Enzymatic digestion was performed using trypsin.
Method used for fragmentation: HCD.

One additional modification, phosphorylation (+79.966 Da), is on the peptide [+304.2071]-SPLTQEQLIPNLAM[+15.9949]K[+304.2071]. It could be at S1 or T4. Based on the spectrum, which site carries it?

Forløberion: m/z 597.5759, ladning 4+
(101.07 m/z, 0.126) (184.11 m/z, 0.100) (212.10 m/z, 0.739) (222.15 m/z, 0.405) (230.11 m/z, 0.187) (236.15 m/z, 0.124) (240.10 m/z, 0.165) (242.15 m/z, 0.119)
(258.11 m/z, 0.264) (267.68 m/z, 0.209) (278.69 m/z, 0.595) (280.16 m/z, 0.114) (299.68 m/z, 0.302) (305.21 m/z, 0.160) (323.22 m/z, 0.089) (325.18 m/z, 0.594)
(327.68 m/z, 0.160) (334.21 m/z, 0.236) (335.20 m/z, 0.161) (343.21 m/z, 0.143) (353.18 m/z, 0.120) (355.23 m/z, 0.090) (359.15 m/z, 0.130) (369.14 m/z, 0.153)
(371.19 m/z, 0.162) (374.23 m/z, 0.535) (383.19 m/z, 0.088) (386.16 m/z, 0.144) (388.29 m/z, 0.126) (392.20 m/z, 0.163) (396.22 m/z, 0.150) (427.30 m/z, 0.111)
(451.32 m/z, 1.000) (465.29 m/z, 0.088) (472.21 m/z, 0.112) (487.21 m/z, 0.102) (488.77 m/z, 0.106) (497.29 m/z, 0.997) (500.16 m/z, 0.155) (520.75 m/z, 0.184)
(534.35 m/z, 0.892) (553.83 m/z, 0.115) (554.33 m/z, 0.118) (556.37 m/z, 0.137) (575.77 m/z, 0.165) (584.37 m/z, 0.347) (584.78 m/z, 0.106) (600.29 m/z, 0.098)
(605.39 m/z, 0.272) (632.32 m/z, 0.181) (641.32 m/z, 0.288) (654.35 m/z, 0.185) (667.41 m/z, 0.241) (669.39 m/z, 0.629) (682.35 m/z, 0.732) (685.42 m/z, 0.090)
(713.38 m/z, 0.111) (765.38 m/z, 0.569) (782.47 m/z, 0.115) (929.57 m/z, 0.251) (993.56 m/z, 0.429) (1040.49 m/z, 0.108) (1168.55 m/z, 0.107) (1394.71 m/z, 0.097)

The site is S1, and the peptide is written [+304.2071]-S[+79.9663]PLTQEQLIPNLAM[+15.9949]K[+304.2071]. S1 fits b1 at 472.21 and b3 at 682.35; the alternative, T4, fails to.

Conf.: 0.99
Peaks accounted for:
* 451.32 = y1
* 299.68 = y2^2+
* 669.39 = y3
* 335.20 = y3^2+
* 782.47 = y4
* 993.56 = y6
* 497.29 = y6^2+
* 553.83 = y7^2+
* 472.21 = b1
* 682.35 = b3
* 1040.49 = b6
* 1168.55 = b7
* 1394.71 = b9
* 534.35 = y2-64
* 267.68 = y2-64^2+
* 605.39 = y3-64
* 929.57 = y6-64
* 465.29 = y6-64^2+
* 488.77 = y6-17^2+
* 584.37 = b3-98
* 685.42 = b4-98
* 765.38 = b4-18
* 654.35 = a3
* 325.18 = int(IPN)
* 353.18 = int(EQL-18)
* 355.23 = int(QLI)
* 359.15 = int(TQE)
* 371.19 = int(EQL)
* 386.16 = int(QEQ)
* 396.22 = int(PNLA)
* 487.21 = int(TQEQ)
* 101.07 = imm Q
* 305.21 = intact tag
* 554.33 = y7^2+ 13C